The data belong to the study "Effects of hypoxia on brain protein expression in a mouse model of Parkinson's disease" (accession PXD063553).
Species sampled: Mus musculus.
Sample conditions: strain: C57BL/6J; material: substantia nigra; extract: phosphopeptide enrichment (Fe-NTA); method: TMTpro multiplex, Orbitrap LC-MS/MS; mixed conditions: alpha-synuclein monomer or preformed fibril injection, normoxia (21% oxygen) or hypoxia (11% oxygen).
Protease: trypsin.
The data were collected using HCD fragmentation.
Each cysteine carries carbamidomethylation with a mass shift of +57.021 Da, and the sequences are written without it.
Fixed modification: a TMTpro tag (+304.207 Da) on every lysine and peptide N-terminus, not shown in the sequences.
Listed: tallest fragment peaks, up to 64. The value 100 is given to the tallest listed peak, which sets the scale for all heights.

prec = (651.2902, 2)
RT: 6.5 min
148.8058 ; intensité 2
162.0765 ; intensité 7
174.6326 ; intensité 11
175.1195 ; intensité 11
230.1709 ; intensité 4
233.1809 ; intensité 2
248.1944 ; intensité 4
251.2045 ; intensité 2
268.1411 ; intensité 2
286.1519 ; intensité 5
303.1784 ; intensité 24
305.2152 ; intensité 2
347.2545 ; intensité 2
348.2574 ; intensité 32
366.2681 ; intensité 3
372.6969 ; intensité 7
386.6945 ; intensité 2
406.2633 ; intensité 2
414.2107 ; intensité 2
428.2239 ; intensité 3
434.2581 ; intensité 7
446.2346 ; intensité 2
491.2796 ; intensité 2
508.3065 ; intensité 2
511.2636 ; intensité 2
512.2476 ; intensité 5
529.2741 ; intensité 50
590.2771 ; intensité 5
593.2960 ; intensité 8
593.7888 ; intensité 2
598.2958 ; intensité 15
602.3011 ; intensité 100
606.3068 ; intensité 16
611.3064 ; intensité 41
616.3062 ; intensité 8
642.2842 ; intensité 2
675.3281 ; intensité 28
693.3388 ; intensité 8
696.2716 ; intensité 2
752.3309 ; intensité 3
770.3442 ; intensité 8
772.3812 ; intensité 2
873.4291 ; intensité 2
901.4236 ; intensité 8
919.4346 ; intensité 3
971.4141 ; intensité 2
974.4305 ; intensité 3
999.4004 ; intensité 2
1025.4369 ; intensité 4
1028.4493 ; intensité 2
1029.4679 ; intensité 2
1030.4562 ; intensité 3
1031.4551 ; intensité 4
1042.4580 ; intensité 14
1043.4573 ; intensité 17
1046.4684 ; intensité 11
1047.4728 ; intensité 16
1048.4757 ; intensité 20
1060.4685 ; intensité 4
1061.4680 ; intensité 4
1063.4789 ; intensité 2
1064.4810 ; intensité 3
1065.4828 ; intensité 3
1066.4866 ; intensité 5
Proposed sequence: EGDS[Phospho]PEQR
Reliability: 0.99
Calculated monoisotopic mass: 1300.5621 Da
Mass error: +2.9 ppm
Explained intensity: 51%
Bonds covered: 6 of 7
Protein match: Mitochondrial protein C2orf69 homolog (Q9D9H8)
Residues: 74-81
Protein's organism: Mus musculus
Observed mass: 1300.566 Da
Residues whose order the peaks leave open: P5-E6
Interpreted peaks:
148.8058 ; intensité 2 (n/a)
162.0765 ; intensité 7 (n/a)
174.6326 ; intensité 11 (n/a)
175.1195 ; intensité 11 (y1)
230.1709 ; intensité 4 (n/a)
233.1809 ; intensité 2 (n/a)
248.1944 ; intensité 4 (n/a)
251.2045 ; intensité 2 (n/a)
268.1411 ; intensité 2 (n/a)
286.1519 ; intensité 5 (y2-NH3)
303.1784 ; intensité 24 (y2)
305.2152 ; intensité 2 (cleaved tag)
347.2545 ; intensité 2 (n/a)
348.2574 ; intensité 32 (n/a)
366.2681 ; intensité 3 (n/a)
372.6969 ; intensité 7 (n/a)
386.6945 ; intensité 2 (n/a)
406.2633 ; intensité 2 (a1)
414.2107 ; intensité 2 (y3-H2O)
428.2239 ; intensité 3 (n/a)
434.2581 ; intensité 7 (b1)
446.2346 ; intensité 2 (n/a)
491.2796 ; intensité 2 (b2)
508.3065 ; intensité 2 (n/a)
511.2636 ; intensité 2 (y4-H2O)
512.2476 ; intensité 5 (y4-NH3)
529.2741 ; intensité 50 (y4)
590.2771 ; intensité 5 (n/a)
593.2960 ; intensité 8 (n/a)
593.7888 ; intensité 2 (n/a)
598.2958 ; intensité 15 (y5-H3PO4)
602.3011 ; intensité 100 (prec-H3PO4(2+))
606.3068 ; intensité 16 (b3)
611.3064 ; intensité 41 (n/a)
616.3062 ; intensité 8 (n/a)
642.2842 ; intensité 2 (prec-H2O(2+))
675.3281 ; intensité 28 (b4-H3PO4)
693.3388 ; intensité 8 (n/a)
696.2716 ; intensité 2 (y5)
752.3309 ; intensité 3 (n/a)
770.3442 ; intensité 8 (y7-H3PO4)
772.3812 ; intensité 2 (b5-H3PO4)
873.4291 ; intensité 2 (n/a)
901.4236 ; intensité 8 (b6-H3PO4)
919.4346 ; intensité 3 (n/a)
971.4141 ; intensité 2 (n/a)
974.4305 ; intensité 3 (n/a)
999.4004 ; intensité 2 (b6)
1025.4369 ; intensité 4 (n/a)
1028.4493 ; intensité 2 (n/a)
1029.4679 ; intensité 2 (n/a)
1030.4562 ; intensité 3 (n/a)
1031.4551 ; intensité 4 (n/a)
1042.4580 ; intensité 14 (n/a)
1043.4573 ; intensité 17 (n/a)
1046.4684 ; intensité 11 (n/a)
1047.4728 ; intensité 16 (n/a)
1048.4757 ; intensité 20 (n/a)
1060.4685 ; intensité 4 (n/a)
1061.4680 ; intensité 4 (n/a)
1063.4789 ; intensité 2 (n/a)
1064.4810 ; intensité 3 (n/a)
1065.4828 ; intensité 3 (n/a)
1066.4866 ; intensité 5 (n/a)